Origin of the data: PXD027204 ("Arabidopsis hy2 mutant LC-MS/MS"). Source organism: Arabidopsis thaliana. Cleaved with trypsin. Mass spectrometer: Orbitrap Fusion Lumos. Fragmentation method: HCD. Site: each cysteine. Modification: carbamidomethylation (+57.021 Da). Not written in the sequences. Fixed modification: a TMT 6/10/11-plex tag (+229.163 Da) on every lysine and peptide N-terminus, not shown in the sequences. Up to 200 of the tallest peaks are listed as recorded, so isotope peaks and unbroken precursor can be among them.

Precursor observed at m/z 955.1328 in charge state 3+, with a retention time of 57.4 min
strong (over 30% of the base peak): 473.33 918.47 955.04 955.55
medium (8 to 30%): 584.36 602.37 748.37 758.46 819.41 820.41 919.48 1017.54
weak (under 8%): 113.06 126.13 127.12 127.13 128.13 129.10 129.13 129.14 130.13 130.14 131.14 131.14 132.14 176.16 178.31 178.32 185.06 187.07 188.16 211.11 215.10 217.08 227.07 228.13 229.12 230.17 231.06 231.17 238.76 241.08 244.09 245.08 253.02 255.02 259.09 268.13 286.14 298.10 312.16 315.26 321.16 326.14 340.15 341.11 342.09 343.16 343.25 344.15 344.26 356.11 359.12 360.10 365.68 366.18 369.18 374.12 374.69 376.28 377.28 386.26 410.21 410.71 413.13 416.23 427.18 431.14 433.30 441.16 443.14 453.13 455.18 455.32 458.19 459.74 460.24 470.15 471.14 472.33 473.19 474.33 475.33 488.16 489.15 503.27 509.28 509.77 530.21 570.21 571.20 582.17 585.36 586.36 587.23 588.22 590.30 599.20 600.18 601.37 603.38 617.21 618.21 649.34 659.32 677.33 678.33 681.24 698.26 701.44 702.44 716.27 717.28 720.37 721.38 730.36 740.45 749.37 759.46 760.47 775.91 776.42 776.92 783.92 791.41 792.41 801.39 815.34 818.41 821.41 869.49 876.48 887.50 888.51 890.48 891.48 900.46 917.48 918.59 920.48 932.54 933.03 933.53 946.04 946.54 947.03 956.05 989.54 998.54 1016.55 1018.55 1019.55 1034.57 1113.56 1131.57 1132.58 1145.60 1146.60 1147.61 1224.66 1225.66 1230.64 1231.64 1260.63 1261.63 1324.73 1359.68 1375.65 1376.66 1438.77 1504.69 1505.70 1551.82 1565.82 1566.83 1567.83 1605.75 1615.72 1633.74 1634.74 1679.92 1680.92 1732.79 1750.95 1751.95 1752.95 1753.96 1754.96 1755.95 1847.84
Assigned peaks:
| m/z | ion |
|---|---|
| 473.33 | y2 |
| 918.47 | b8 |
| 819.41 | b7 |
| 1017.54 | b9 |
| 602.37 | y3 |
| 758.46 | y5 |
| 748.37 | b6 |
| 919.48 | b8 isotope |
| 584.36 | y3-H2O |
| 820.41 | b7 isotope |
| 230.17 | tag ion |
| 474.33 | y2 isotope |
| 376.28 | y1 |
| 131.14 | tag reporter |
| 1131.57 | y8 |
| 1018.55 | b9 isotope |
| 130.14 | tag reporter |
| 129.13 | tag reporter |
| 128.13 | tag reporter |
| 127.12 | tag reporter |
| 126.13 | tag reporter |
| 1145.60 | b10 |
| 887.50 | y6 |
| 245.08 | DE internal |
| 677.33 | b5 |
| 1260.63 | b11 |
| 701.44 | y4 |
| 759.46 | y5 isotope |
| 1016.55 | y7 |
| 749.37 | b6 isotope |
| 890.48 | a8 |
| 1375.65 | b12 |
| 259.09 | EE internal |
| 374.12 | DEE internal |
| 1633.74 | b14 |
| 228.13 | VQ internal |
| 489.15 | DDEE internal |
| 585.36 | y3-H2O isotope |
| 603.38 | y3 isotope |
| 1132.58 | y8 isotope |
| 1146.60 | b10 isotope |
| 720.37 | a6 |
| 359.12 | QDD internal |
| 241.08 | EE-H2O internal |
| 590.30 | b4 |
| 1230.64 | y9 |
| 342.09 | DDE-H2O internal |
| 488.16 | QDDE internal |
| 791.41 | a7 |
| 1634.74 | b14 isotope |
| 356.11 | DEE-H2O internal |
| 416.23 | b2 |
| 360.10 | DDE internal |
| 1376.66 | b12 isotope |
| 659.32 | b5-H2O |
| 1261.63 | b11 isotope |
| 869.49 | y6-H2O |
| 458.19 | VQDD internal |
| 503.27 | b3 |
| 244.09 | QD internal |
| 730.36 | b6-H2O |
| 343.16 | VQD internal |
| 1504.69 | b13 |
| 231.06 | DD internal |
| 920.48 | b8 2nd isotope |
| 1019.55 | b9 2nd isotope |
| 998.54 | y7-H2O |
| 431.14 | DEEG internal |
| 344.15 | EVD internal |
| 217.08 | ES internal |
| 377.28 | y1 isotope |
| 821.41 | b7 2nd isotope |
| 888.51 | y6 isotope |
| 678.33 | b5 isotope |
| 1113.56 | y8-H2O |
| 891.48 | a8 isotope |
| 215.10 | VD internal |
| 326.14 | EVD-H2O internal |
| 1231.64 | y9 isotope |
| 702.44 | y4 isotope |
| 1359.68 | y10 |
| 231.17 | tag ion isotope |
| 130.13 | tag reporter |
| 473.19 | DEEV internal |
| 1505.70 | b13 isotope |
| 989.54 | a9 |
| 649.34 | a5 |
| 211.11 | EV-H2O internal |
| 586.36 | y3-H2O 2nd isotope |
| 1605.75 | a14 |
| 129.14 | tag reporter |
| 127.13 | tag reporter |
| 475.33 | y2 2nd isotope |
| 227.07 | DE-H2O internal |
| 900.46 | b8-H2O |
| 721.38 | a6 isotope |
| 740.45 | y5-H2O |
| 792.41 | a7 isotope |
| 455.32 | y2-H2O |
| 801.39 | b7-H2O |
| 1847.84 | b16 |
| 187.07 | EG internal |
| 286.14 | EGV internal |
| 1147.61 | b10 2nd isotope |
| 268.13 | EGV-H2O internal |
| 132.14 | tag reporter isotope |
| 131.14 | tag reporter |
| 229.12 | EV internal |
| 760.47 | y5 2nd isotope |
| 1615.72 | b14-H2O |
ID: GESSSAAVVQDDEEVDEEGVEPK
Probability correct: 99%
Also possible: none
Intensity explained: 59%; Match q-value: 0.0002